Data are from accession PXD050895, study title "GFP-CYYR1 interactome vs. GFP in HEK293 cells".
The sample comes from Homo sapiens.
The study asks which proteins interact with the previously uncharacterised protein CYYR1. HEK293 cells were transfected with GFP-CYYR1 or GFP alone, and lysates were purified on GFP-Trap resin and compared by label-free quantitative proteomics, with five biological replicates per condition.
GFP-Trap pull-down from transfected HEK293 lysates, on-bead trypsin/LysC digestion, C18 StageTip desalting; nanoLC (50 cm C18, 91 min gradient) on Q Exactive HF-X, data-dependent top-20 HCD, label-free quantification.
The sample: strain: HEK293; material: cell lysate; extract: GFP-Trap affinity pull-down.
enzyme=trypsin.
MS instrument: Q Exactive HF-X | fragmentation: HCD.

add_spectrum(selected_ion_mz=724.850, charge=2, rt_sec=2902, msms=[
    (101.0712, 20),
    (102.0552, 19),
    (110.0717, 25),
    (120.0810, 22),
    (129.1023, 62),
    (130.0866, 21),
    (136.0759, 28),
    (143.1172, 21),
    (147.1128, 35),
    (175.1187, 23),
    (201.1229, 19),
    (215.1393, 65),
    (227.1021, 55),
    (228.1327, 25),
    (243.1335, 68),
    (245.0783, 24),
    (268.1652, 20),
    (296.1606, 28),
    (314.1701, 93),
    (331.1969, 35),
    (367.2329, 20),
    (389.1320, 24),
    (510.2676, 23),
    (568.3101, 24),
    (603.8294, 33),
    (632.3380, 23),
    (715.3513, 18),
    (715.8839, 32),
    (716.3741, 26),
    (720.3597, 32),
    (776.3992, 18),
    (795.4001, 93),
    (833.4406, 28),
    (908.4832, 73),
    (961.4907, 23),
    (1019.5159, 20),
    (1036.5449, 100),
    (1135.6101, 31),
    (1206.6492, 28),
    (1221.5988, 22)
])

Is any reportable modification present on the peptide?
Yes, modified as follows: oxidation on M10.

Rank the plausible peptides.
GSDEVQILEM[Oxidation]PSK 99%

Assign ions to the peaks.
101.0712 (Q immonium) | 102.0552 (E immonium) | 129.1023 (y1-H2O) | 130.0866 (y1-NH3) | 147.1128 (y1) | 314.1701 (y3-NH3) | 331.1969 (y3) | 389.1320 (b4) | 720.3597 (y6) | 833.4406 (y7) | 961.4907 (y8)
Apparently also in the isolation window: ELAVQIYEEARK (2+), giving 243.1335 (b2) | 632.3380 (y5) | 795.4001 (y6) | 908.4832 (y7) | 1036.5449 (y8) | 1135.6101 (y9) | 1206.6492 (y10)